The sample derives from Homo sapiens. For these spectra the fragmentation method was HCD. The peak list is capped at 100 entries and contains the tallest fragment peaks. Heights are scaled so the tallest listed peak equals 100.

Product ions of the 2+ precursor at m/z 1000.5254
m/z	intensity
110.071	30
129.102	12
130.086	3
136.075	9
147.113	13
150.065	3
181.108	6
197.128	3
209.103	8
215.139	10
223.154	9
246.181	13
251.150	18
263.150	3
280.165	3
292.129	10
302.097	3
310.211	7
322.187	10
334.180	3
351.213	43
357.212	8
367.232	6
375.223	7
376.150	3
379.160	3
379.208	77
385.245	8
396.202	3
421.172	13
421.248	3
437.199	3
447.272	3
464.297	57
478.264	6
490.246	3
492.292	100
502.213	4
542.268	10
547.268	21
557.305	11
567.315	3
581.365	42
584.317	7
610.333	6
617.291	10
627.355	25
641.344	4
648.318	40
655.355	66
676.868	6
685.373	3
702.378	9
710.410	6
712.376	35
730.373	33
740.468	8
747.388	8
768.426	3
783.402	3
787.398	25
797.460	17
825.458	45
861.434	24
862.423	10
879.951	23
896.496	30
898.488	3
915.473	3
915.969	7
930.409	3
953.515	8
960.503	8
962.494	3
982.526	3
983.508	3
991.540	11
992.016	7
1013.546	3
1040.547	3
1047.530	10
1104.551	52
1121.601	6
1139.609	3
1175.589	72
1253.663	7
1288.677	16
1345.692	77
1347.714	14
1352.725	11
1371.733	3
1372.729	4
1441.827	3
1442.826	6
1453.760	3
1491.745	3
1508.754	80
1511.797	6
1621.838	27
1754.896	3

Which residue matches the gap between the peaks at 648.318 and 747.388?
The residue matching the gap of 99.070 is valine (V), residue mass 99.068.

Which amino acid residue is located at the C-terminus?
Lysine, K.

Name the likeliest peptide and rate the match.
* GLAHLYGIAGSVNVTGDEVK - confident, 99%

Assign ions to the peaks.
Imm-H 110.071, y1-H2O 129.102, y1-NH3 130.086, Imm-Y 136.075, y1 147.113, internal AH-CO 181.108, internal AH 209.103, internal HL-CO 223.154, y2 246.181, internal HL 251.150, internal GDE 302.097, internal LAH 322.187, a4 351.213, y3-H2O 357.212, y3 375.223, b4 379.208, a5 464.297, y4 490.246, b5 492.292, y5 547.268, a6 627.355, y6 648.318, b6 655.355, b14++ 676.868, b7 712.376, y7 747.388, a8 797.460, b8 825.458, y8 861.434, y17++ 879.951, b9 896.496, y18++ 915.473, b10 953.515, y9 960.503, p-NH3++ 992.016, b11 1040.547, y10 1047.530, y11 1104.551, b12-H2O 1121.601, b12 1139.609, y12 1175.589, b13 1253.663, y13 1288.677, y14 1345.692, b14 1352.725, b15 1453.760, y15-NH3 1491.745, y15 1508.754, y16 1621.838

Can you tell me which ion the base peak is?
m/z 492.292 corresponds to b5, i.e. the first 5 residues (GLAHL), charge 1+.

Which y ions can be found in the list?
y1, y2, y3, y4, y5, y6, y7, y8, y9, y10, y11, y12, y13, y14, y15, y16, y17 and y18.

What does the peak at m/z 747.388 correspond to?
The peak at m/z 747.388 is y7: the last 7 residues (VTGDEVK), charge 1+.

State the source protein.
Fructose-1,6-bisphosphatase isozyme 2 (FBP2, O00757), residues 53 to 72.